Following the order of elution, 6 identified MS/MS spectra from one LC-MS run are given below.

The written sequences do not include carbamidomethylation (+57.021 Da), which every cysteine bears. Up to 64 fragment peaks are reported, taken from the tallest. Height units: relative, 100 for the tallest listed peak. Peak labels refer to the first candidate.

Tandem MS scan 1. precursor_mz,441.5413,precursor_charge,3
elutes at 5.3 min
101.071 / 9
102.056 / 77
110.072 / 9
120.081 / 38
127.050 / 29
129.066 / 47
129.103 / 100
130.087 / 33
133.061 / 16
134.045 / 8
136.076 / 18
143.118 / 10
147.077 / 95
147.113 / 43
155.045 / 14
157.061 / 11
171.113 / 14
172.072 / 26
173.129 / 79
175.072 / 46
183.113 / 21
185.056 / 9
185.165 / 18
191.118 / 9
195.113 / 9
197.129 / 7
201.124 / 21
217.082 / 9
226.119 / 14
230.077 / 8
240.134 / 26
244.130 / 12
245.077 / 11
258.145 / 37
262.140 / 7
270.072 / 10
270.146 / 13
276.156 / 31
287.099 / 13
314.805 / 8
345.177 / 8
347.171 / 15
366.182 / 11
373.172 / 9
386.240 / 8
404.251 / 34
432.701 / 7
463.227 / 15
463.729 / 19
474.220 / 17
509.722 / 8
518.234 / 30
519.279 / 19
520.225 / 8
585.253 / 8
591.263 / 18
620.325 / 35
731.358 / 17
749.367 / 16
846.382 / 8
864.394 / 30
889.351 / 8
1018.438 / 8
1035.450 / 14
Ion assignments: y1 +K = 147.11, y2 +E = 276.16, y3 +K = 404.25, y4 +D = 519.28, y5 +T = 620.33, y6 +E = 749.37, y7 +D = 864.39, y7(2+) = 432.70, y9(2+) +GN = 518.23, b2 +SS = 175.07, b4 +LG = 345.18, y1-18 = 129.10, y1-17 = 130.09, y2-18 = 258.15, y3-18 = 386.24, y6-18 = 731.36, y6-18(2+) = 366.18, y7-18 = 846.38, y9-17 = 1018.44, y9-17(2+) = 509.72, b2-18 = 157.06, b3-18 = 270.15, a2 = 147.08, internal-LG-28 = 143.12, internal-LG = 171.11, internal-GN = 172.07, internal-SL-28 = 173.13, internal-SL-18 = 183.11, internal-SL = 201.12, internal-TD = 217.08, internal-ND = 230.08, internal-DK = 244.13, internal-DE = 245.08, internal-GND = 287.10, internal-DKE = 373.17, internal-ETDK = 474.22, immonium E = 102.06
Interpretation: SSLGNDETDKEK
Probability: 0.99
Calculated monoisotopic mass: 1321.5998 Da

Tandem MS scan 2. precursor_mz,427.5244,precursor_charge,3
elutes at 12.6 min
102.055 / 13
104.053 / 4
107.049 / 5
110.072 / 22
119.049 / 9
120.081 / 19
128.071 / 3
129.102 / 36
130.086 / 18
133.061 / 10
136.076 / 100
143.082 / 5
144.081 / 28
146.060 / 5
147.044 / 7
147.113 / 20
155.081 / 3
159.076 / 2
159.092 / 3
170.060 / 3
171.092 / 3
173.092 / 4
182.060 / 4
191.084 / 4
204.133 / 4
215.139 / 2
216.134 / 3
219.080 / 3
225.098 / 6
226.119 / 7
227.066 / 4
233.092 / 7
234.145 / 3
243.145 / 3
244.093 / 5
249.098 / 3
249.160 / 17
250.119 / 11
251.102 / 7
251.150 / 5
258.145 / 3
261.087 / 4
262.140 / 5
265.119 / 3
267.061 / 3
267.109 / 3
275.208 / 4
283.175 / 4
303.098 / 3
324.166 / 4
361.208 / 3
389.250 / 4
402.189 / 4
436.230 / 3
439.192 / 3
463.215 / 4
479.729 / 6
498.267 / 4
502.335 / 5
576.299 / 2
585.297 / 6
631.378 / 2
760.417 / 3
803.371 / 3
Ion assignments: y1 +K = 147.11, y2 +D = 262.14, y3 +V = 361.21, y4 +H = 498.27, y5 +S = 585.30, y7 +SM = 803.37, y7(2+) = 402.19, y1-18 = 129.10, y1-17 = 130.09, b2-17 = 261.09, a2 = 250.12, internal-AS = 159.08, internal-SM-28 = 191.08, internal-SM = 219.08, internal-SH = 225.10, internal-SHV = 324.17, internal-SHVD = 439.19, immonium E = 102.06, immonium M = 104.05, immonium H = 110.07, immonium Y = 136.08
Interpretation: NYEASMSHVDK
Probability: 0.98
Calculated monoisotopic mass: 1279.5503 Da

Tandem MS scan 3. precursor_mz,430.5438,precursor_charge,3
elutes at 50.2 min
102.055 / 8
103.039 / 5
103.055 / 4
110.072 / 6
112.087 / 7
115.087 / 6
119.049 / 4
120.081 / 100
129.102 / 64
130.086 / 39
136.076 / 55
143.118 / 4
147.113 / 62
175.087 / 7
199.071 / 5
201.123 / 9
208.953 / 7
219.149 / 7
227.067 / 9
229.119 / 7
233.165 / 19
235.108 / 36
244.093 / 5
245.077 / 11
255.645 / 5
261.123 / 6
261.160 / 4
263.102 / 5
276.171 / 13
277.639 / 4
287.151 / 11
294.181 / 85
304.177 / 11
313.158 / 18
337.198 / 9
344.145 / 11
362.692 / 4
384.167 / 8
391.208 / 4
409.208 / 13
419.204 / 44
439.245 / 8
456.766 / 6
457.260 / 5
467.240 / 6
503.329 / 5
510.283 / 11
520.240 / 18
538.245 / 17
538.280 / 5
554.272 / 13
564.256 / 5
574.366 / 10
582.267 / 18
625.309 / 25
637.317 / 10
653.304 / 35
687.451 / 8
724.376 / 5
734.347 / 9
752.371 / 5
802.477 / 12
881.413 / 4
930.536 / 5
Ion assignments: y1 +K = 147.11, y2 +F = 294.18, y3 +D = 409.21, y4 +E = 538.25, y5 +V = 637.32, b2 +DF = 263.10, b3 +R = 419.20, b4 +Y = 582.27, b5 +A = 653.30, b6 +V = 752.37, b7 +E = 881.41, y1-18 = 129.10, y1-17 = 130.09, y2-18 = 276.17, y4-18 = 520.24, b4-18 = 564.26, a2 = 235.11, a3 = 391.21, a4 = 554.27, a5 = 625.31, a6 = 724.38, internal-VE-28 = 201.12, internal-ED-18 = 227.07, internal-VE = 229.12, internal-ED = 245.08, internal-FR = 304.18, internal-VED = 344.15, internal-FRY = 467.24, internal-FRYA = 538.28, immonium E = 102.06, immonium R-17 = 112.09, immonium F = 120.08, immonium Y = 136.08
Interpretation: DFRYAVEDFK
Probability: 0.99
Calculated monoisotopic mass: 1288.6088 Da

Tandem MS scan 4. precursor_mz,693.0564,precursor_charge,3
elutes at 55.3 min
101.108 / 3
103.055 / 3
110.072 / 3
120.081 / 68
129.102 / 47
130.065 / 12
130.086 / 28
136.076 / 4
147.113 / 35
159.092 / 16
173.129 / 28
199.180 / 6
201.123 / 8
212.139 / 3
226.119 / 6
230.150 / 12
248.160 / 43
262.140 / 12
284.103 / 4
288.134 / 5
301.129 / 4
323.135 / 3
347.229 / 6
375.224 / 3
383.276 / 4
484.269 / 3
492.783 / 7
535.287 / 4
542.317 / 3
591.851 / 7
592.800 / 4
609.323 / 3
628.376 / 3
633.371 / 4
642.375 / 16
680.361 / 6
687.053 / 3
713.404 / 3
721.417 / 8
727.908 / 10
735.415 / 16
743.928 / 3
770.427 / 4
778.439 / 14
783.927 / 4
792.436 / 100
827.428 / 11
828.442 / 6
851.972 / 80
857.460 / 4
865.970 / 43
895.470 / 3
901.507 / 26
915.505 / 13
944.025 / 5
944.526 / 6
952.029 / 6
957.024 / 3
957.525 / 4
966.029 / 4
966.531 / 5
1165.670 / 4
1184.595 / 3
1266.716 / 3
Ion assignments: y1 +K = 147.11, y2 +T = 248.16, y3 +V = 347.23, y7 = 895.47, b3 +LLR = 383.28, b8(2+) = 492.78, b9(2+) +V = 542.32, b10(2+) +V = 591.85, b11(2+) +T = 642.38, b12(2+) +W = 735.42, b13(2+) +N = 792.44, b14(2+) +F = 865.97, b15(2+) +V = 915.51, b16(2+) +T = 966.03, y1-18 = 129.10, y1-17 = 130.09, y2-18 = 230.15, b8-17(2+) = 484.27, b10-17 = 1165.67, b11-17 = 1266.72, b11-18(2+) = 633.37, b13-17(2+) = 783.93, b14-17(2+) = 857.46, b16-18(2+) = 957.02, a2 = 199.18, precursor-18(3+) = 687.05, internal-VT-28 = 173.13, internal-VT = 201.12, internal-TW = 288.13, internal-WN = 301.13, immonium K = 101.11, immonium F = 120.08, immonium W = 159.09, b16-18(2+)+i = 957.53, b16(2+)+i = 966.53
Interpretation: LLRSQTERVVTWNFVTK
Probability: 0.99
Calculated monoisotopic mass: 2076.1480 Da

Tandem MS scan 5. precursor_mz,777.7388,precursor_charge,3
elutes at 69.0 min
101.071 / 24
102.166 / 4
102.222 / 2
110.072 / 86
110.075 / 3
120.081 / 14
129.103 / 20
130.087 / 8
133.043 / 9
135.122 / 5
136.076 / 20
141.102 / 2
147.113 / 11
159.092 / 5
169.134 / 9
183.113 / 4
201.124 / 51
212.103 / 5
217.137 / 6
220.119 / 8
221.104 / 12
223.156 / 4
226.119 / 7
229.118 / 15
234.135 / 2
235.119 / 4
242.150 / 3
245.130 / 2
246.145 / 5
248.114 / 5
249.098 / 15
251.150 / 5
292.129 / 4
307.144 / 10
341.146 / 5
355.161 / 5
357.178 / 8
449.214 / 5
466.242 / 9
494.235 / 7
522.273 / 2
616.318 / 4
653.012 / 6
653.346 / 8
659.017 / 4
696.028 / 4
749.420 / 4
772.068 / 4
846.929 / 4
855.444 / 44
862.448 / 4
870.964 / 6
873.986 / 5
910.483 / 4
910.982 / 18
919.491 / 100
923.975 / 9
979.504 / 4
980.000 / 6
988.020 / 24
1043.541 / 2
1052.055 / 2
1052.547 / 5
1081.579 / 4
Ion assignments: y1 +K = 147.11, y2 +C = 307.14, y9 = 1081.58, y12(2+) +FIR = 749.42, y14(2+) +NE = 870.96, y15(2+) +P = 919.49, y16(2+) +H = 988.02, y16(3+) = 659.02, y17(2+) +Q = 1052.06, b2 +DL = 229.12, b3 +Q = 357.18, b4 +H = 494.24, y1-18 = 129.10, y1-17 = 130.09, y14-17(2+) = 862.45, y15-18(2+) = 910.48, y15-17(2+) = 910.98, y16-17(2+) = 979.50, y17-17(2+) = 1043.54, a2 = 201.12, a4 = 466.24, precursor-17(3+) = 772.07, internal-PN = 212.10, internal-HP = 235.12, internal-LQ = 242.15, internal-PNE = 341.15, immonium Q = 101.07, immonium H = 110.07, immonium F = 120.08, immonium C(cam) = 133.04, y16-17(2+)+i = 980.00
Interpretation: DLQHPNEFIRGSTLRFLCK
Probability: 0.90
Calculated monoisotopic mass: 2330.1954 Da

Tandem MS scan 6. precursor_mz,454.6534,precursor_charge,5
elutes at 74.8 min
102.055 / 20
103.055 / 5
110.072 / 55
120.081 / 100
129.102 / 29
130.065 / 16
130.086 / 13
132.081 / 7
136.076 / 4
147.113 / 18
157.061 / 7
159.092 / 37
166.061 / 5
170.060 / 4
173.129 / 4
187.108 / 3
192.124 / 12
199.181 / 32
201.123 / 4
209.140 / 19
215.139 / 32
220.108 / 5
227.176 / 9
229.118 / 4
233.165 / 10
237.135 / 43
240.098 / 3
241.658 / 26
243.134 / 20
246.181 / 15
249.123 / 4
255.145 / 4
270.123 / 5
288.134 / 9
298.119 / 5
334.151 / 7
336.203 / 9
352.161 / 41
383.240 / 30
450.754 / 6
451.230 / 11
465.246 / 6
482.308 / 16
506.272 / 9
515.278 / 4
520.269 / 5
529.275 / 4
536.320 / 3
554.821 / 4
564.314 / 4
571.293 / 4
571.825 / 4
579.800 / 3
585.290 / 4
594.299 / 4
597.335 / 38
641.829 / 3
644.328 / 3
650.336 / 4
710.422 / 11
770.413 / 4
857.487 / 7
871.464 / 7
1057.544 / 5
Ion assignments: y1 +K = 147.11, y2 +V = 246.18, y3 +H = 383.24, y3(2+) = 192.12, y4 +V = 482.31, y4(2+) = 241.66, y5 +D = 597.34, y6 +I = 710.42, y7 +F = 857.49, b2 +LL = 227.18, y1-18 = 129.10, y1-17 = 130.09, a2 = 199.18, internal-ID-28 = 201.12, internal-VH-28 = 209.14, internal-LE-28 = 215.14, internal-ID = 229.12, internal-VH = 237.14, internal-LE = 243.13, internal-WT-18 = 270.12, internal-WT = 288.13, internal-VHV = 336.20, internal-DVH = 352.16, internal-DVHV = 451.23, internal-IDVH = 465.25, immonium E = 102.06, immonium H = 110.07, immonium F = 120.08, immonium W = 159.09
Interpretation: LLEWTKRENLEFIDVHVK
Probability: 0.90
Calculated monoisotopic mass: 2268.2267 Da

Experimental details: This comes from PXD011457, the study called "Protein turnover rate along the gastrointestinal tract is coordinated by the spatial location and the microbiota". Source species: Mus musculus. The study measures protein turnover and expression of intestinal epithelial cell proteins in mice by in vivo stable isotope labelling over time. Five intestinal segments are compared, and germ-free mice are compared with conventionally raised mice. Experimental condition: fraction: SAX fraction pH 3. Protein digestion was performed with trypsin. Acquired with HCD fragmentation.